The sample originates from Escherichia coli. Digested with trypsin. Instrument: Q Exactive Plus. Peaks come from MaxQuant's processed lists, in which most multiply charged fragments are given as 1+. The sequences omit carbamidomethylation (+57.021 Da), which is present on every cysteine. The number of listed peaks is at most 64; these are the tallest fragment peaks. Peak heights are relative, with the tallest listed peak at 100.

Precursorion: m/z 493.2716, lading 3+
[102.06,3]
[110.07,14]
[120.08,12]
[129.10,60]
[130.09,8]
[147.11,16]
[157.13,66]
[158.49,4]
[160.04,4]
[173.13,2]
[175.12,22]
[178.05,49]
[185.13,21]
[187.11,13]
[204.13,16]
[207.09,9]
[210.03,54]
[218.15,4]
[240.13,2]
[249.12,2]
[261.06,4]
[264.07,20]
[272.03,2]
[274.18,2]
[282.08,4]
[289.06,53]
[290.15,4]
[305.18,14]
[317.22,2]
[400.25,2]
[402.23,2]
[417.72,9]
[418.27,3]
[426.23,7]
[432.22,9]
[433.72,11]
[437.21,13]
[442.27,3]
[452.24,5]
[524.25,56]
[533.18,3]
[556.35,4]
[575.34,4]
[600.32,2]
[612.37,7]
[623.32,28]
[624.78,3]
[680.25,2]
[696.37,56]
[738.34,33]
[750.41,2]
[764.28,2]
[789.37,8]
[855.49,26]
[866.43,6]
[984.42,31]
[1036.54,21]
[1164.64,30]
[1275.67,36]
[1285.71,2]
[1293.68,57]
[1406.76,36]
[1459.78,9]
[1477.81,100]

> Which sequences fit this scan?
#1 ALEKGIKDVSFDR [almost certain]

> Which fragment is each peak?
102.06 immonium E; 120.08 immonium F; 157.13 a2; 175.12 y1; 185.13 b2; 187.11 int. VS; 290.15 y2; 433.72 y7^2; 437.21 y3; 442.27 b4; 524.25 y4; 612.37 b6; 623.32 y5; 738.34 y6; 855.49 b8; 866.43 y7; 1036.54 y9; 1164.64 y10; 1275.67 y11-18; 1293.68 y11; 1406.76 y12

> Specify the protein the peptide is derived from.
Large ribosomal subunit protein uL18 (rplR, P0C020), residues 82 to 94.

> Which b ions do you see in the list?
b2, b4, b6 and b8.

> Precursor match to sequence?
Calculation gives m/z 493.2718, hence an error of -0.5 ppm.

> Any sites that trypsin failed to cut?
2 missed: after K4 and K7.